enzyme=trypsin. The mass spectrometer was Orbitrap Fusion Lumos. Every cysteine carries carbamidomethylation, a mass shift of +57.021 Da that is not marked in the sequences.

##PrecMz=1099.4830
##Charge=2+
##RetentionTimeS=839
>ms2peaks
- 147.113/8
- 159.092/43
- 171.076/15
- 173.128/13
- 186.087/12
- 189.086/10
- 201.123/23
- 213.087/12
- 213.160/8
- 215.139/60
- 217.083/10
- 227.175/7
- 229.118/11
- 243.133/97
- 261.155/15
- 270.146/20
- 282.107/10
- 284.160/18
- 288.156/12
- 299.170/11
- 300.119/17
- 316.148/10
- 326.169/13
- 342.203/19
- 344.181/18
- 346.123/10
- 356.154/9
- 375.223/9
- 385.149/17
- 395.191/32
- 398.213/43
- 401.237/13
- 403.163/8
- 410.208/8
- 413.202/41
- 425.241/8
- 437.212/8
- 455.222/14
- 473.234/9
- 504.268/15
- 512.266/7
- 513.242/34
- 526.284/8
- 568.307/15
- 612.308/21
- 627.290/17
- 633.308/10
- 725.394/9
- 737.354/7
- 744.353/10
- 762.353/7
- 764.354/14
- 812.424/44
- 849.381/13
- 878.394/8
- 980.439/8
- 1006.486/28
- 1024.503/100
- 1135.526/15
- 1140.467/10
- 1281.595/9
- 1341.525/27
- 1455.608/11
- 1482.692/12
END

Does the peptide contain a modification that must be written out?
No, there is none to report.

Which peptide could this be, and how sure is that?
LEWSEVLSNCMSEEEVEK (confidence 0.99)

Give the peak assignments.
243.133: b2
215.139: a2
159.092: immonium W
1341.525: y11
342.203: internal EVL
385.149: internal EWS-H2O
504.268: y4
849.381: y7
346.123: internal SEE
744.353: b6
633.308: y5
316.148: internal SEV
375.223: y3
403.163: internal EWS
147.113: y1
762.353: y6
Likely co-fragmented peptide: IETSIGQSTVIIDLTEDSNEQPDSLVDHNK, charge 3, m/z 1099.87; its peaks: y2 261.155, b3 344.181, y3 398.213, y4 513.242, y5 612.308, y6 725.394, y7 812.424, y9 1024.503